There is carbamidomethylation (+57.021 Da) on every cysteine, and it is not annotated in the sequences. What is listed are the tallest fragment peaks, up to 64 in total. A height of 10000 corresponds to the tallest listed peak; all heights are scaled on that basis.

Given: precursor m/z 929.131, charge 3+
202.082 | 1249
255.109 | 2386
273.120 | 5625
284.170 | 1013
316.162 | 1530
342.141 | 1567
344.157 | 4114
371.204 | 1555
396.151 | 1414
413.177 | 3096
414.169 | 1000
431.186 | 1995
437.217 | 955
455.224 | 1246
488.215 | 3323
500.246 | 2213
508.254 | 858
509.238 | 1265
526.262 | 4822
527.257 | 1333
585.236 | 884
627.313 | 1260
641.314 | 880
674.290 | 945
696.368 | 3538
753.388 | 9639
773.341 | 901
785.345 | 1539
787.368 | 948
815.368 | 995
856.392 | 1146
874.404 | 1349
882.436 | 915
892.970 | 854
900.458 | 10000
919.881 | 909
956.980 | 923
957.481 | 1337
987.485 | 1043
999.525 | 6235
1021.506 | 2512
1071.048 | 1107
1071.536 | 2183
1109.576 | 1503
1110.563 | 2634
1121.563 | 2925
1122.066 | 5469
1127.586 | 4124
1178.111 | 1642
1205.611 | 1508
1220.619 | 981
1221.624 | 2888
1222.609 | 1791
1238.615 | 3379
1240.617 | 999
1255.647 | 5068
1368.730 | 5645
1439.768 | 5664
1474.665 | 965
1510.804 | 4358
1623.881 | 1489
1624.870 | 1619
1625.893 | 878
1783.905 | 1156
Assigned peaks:
284.170: y2
371.204: y3
500.246: y4
696.368: y6
753.388: y7
900.458: y8
999.525: y9
1127.586: y10
1255.647: y11
1368.730: y12
1439.768: y13
1510.804: y14
1623.881: y15
1783.905: y16
956.980: y17^2+
1021.506: y18^2+
1071.048: y19^2+
1121.563: y20^2+
1178.111: y21^2+
1221.624: y22^2+
273.120: b3
344.157: b4
431.186: b5
1109.576: y10-18
1110.563: y10-17
1238.615: y11-17
255.109: b3-18
413.177: b5-18
526.262: b6-18
627.313: b7-18
316.162: a4
202.082: SN internal
957.481: y17^2+ iso1
1122.066: y20^2+ iso1
Peptide matches:
* ASNASITVEECLAALQQVFGPVESHK - 99%
Modifications: only the fixed ones
Theoretical neutral mass: 2784.3752 Da
Matched intensity: 75%
Source protein: Paraneoplastic antigen Ma3 (PNMA3, Q9UL41)
Species: Homo sapiens
Neutral mass: 2784.371 Da

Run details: The origin of the sample is Homo sapiens. The sample: run type: fraction series; strain: Hep3B; material: cells; health: hepatocellular carcinoma; method: Q Exactive, data-dependent LC-MS/MS; fraction: fraction 16. The data were collected using HCD fragmentation.